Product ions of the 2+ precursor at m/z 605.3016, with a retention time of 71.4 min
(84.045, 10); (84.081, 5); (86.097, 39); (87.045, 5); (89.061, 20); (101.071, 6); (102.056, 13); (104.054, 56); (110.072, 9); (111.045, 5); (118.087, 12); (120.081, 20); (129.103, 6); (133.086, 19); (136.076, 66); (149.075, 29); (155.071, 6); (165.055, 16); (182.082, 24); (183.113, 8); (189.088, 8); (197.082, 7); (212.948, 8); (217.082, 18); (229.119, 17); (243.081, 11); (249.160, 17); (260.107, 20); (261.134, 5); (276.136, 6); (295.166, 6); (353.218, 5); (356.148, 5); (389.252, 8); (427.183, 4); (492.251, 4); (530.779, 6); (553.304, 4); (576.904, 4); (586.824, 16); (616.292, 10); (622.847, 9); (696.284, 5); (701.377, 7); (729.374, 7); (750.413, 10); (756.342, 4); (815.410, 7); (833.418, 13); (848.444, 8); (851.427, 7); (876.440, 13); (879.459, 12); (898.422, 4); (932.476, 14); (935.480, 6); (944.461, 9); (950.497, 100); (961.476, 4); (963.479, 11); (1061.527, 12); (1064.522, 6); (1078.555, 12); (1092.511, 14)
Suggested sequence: MQAERIFSEV
How sure: 0.99
Alternative assignments: -
Elemental formula: C52H84N14O17S
Matched intensity: 56%
Cleavages seen: 9 of 9
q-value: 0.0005
Species: Homo sapiens
Ion assignments:
950.50,y8
104.05,imm M
86.10,imm L/I
120.08,imm F
260.11,b2
217.08,internal-SE
229.12,y2-H2O
1092.51,b9
932.48,y8-H2O
876.44,b7
102.06,imm E
118.09,y1
1078.56,y9
1061.53,y9-NH3
879.46,y7
963.48,b8
243.08,b2-NH3
84.05,imm E-H2O
616.29,b5
750.41,y6
848.44,a7
189.09,internal-SE-CO
729.37,b6
701.38,a6
935.48,a8
1064.52,a9
101.07,imm Q
530.78,y9-H2O²⁺

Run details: In terms of species, the sample is from Homo sapiens. Sample conditions: extract: MHC class I immunoprecipitated peptides. The workflow contained no protease digestion step. The peptides were measured on orbitrap.